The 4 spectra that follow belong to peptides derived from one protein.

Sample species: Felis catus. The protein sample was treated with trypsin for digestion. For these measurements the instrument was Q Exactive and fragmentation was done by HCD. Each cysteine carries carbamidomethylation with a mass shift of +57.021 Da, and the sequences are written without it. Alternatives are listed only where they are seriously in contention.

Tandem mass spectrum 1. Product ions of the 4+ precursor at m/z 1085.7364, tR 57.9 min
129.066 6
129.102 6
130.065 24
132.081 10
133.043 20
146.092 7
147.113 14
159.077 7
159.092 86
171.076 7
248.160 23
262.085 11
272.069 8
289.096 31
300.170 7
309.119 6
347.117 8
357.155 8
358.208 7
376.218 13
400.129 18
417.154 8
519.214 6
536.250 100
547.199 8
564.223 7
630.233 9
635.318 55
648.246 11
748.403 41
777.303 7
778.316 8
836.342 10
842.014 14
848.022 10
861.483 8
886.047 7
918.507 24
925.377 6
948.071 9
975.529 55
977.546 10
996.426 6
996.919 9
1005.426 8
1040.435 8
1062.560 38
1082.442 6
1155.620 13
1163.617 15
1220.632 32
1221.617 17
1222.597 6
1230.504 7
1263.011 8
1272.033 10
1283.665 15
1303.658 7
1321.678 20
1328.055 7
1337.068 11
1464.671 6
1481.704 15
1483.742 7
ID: QCQFTFGEESKHCLDAASTCTTLWCTGTSGGLLVCQTK
Posterior probability: 99%
Not ruled out: none
Peak annotations: y1-H2O at 129.10, imm C(cam) at 133.04, y1 at 147.11, internal AS at 159.08, imm W at 159.09, y2 at 248.16, internal TC at 262.09, b2-NH3 at 272.07, b2 at 289.10, internal LW at 300.17, internal WC at 347.12, y3-H2O at 358.21, y3 at 376.22, b3-NH3 at 400.13, b3 at 417.15, y4 at 536.25, b4-NH3 at 547.20, b4 at 564.22, y5 at 635.32, b5-NH3 at 648.25, y6 at 748.40, y7 at 861.48, y8 at 918.51, b15-H2O++ at 925.38, y9 at 975.53, b17-H2O++ at 996.43, b17-NH3++ at 996.92, b17++ at 1005.43, b18-NH3++ at 1040.44, y10 at 1062.56, y11 at 1163.62, y12 at 1220.63, y13-H2O at 1303.66, y13 at 1321.68, b23-H2O++ at 1328.06, b23++ at 1337.07, y14-NH3 at 1464.67, y14 at 1481.70

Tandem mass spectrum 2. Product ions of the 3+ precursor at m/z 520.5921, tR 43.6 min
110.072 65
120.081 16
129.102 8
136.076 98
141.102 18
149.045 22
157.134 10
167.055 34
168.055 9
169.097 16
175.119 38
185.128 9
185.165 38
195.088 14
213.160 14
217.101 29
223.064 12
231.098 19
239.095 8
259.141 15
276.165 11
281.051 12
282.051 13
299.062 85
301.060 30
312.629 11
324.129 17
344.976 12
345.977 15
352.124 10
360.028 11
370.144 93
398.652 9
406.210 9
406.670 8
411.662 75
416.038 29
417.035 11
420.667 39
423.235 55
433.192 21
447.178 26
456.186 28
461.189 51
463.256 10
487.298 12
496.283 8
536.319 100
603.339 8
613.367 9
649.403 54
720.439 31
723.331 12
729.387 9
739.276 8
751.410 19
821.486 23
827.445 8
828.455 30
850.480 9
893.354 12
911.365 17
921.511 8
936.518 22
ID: HGEHYDTAILFTR
Posterior probability: 99%
Not ruled out: none
Peak annotations: imm H at 110.07, imm F at 120.08, imm Y at 136.08, internal AI-CO at 157.13, y1 at 175.12, internal AI at 185.13, b2 at 195.09, b4++ at 231.10, y2-NH3 at 259.14, y2 at 276.17, b5++ at 312.63, b3 at 324.13, b6++ at 370.14, y3-NH3 at 406.21, b7-H2O++ at 411.66, b7++ at 420.67, y3 at 423.24, a4 at 433.19, b8-H2O++ at 447.18, b8++ at 456.19, b4 at 461.19, y4 at 536.32, y5 at 649.40, y6 at 720.44, b6 at 739.28, y7 at 821.49, b8-H2O at 893.35, b8 at 911.37, y8 at 936.52
Apparently also in the isolation window: APALVNAAVTYSKPR [z=3] - b2 at 169.10, y4 at 487.30, y6 at 751.41, y7 at 850.48, y8 at 921.51

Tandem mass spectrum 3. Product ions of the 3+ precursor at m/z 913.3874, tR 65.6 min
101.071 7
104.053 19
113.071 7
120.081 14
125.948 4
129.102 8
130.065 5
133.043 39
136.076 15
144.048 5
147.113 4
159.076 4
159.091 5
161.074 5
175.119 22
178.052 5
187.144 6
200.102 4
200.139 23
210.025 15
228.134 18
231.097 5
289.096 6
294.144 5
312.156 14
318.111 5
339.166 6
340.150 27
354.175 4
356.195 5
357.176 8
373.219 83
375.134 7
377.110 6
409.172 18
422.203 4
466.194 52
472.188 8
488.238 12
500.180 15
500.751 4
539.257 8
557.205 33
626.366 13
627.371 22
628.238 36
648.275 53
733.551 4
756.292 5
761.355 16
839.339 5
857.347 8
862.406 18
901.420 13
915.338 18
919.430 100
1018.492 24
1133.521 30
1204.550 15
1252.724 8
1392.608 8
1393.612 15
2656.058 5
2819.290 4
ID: [-17.0265]-QDLCGAQTCDTLGMADVGTICDPTR
Posterior probability: 99%
Not ruled out: none
Peak annotations: imm Q at 101.07, imm M at 104.05, imm C(cam) at 133.04, internal GT at 159.08, y1 at 175.12, internal AQ at 200.10, internal CGA at 289.10, a3 at 312.16, internal MAD at 318.11, b3 at 340.15, y3-NH3 at 356.20, y3 at 373.22, internal GMAD at 375.13, internal TCD at 377.11, a4 at 472.19, y4 at 488.24, b4 at 500.18, y9-H2O++ at 500.75, b5 at 557.21, b6 at 628.24, y5 at 648.28, b7 at 756.29, y6 at 761.36, b8-H2O at 839.34, b8 at 857.35, y7 at 862.41, y8-H2O at 901.42, y8 at 919.43, y9 at 1018.49, y10 at 1133.52, y11 at 1204.55, y13 at 1392.61

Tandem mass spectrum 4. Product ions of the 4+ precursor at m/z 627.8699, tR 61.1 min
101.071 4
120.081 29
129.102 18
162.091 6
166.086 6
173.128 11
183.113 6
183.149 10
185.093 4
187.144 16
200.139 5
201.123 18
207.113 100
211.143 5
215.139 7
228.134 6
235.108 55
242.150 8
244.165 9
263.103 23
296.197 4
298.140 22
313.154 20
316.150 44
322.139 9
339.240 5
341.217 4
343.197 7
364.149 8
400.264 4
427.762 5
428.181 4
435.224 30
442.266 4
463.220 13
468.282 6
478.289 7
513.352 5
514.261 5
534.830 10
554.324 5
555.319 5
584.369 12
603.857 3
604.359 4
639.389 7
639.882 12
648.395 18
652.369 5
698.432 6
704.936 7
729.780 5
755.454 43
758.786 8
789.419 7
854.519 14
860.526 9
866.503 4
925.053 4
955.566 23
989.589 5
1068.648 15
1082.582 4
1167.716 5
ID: SFSPLKEPITIQVLTVGNALRPK
Posterior probability: 99%
Not ruled out: none
Peak annotations: imm Q at 101.07, imm F at 120.08, y1-H2O at 129.10, internal TV-CO at 173.13, internal TV-H2O at 183.11, internal PL-CO at 183.15, internal SP at 185.09, internal IT-CO at 187.14, internal QV-CO at 200.14, internal TV at 201.12, a2 at 207.11, internal PL at 211.14, internal IT at 215.14, internal QV at 228.13, b2 at 235.11, internal IQ at 242.15, y2 at 244.17, b3 at 322.14, internal PLK at 339.24, internal IQV at 341.22, internal TIQ at 343.20, y3 at 400.26, y8++ at 427.76, b8-NH3++ at 435.22, internal TIQV at 442.27, internal PLKE at 468.28, y9++ at 478.29, y4 at 513.35, b5-H2O at 514.26, y10++ at 534.83, y11++ at 584.37, y12-H2O++ at 639.39, y12-NH3++ at 639.88, y12++ at 648.40, y6 at 698.43, y13++ at 704.94, y20+++ at 729.78, y7 at 755.45, y21+++ at 758.79, b7 at 789.42, y8 at 854.52, y16++ at 860.53, y17++ at 925.05, y9 at 955.57, y10 at 1068.65, b10-H2O at 1082.58, y11 at 1167.72

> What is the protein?
Peptidase M12B domain-containing protein (ADAMTS1, A0ABI7Y8T2).

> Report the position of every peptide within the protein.
HGEHYDTAILFTR (349-361), QDLCGAQTCDTLGMADVGTICDPTR (362-386), QCQFTFGEESKHCLDAASTCTTLWCTGTSGGLLVCQTK (490-527), SFSPLKEPITIQVLTVGNALRPK (816-838).

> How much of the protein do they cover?
Coverage by residue: 99 of 970 (10%).